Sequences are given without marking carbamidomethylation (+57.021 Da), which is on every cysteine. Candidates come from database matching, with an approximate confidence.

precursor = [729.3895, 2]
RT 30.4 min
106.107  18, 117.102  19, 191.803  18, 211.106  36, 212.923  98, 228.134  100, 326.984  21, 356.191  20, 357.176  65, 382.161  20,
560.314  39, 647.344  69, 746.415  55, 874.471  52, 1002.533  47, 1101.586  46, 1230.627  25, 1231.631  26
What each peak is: b2 = 228.134, y5 = 647.344, b3 = 357.176, y6 = 746.415, y7 = 874.471, y8 = 1002.533, y9 = 1101.586, y4 = 560.314, b2-NH3 = 211.106, y10 iso1 = 1231.631, y10 = 1230.627, int(VQQ) = 356.191
Proposed peptides:
#1 VQEVQQVSTNK[+42.0106]R (almost certain)
Monoisotopic mass: 1456.7634 Da | Matched intensity: 75% | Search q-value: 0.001 | Protein match: Fatty acid synthase (Fasn, P19096) | Protein's organism: Mus musculus | Observed mass: 1456.764 Da | Order not shown by the fragments: V1-Q2, T9-R12

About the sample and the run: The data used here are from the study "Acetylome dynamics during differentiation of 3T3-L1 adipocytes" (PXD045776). The sample was prepared from Mus musculus. Urea lysis, reduction, alkylation, trypsin digestion; acetyl-lysine peptide immunoaffinity enrichment (PTMScan kit); label-free nano-LC (C18, 170 min gradient) on Q Exactive HF, positive mode, data-dependent top 10 acquisition. The sample: strain: 3T3-L1; material: differentiating adipocyte cells; extract: acetyl-lysine peptide immunoaffinity enrichment. Digestion of the proteins employed trypsin. The experiment used Q Exactive HF as its mass spectrometer.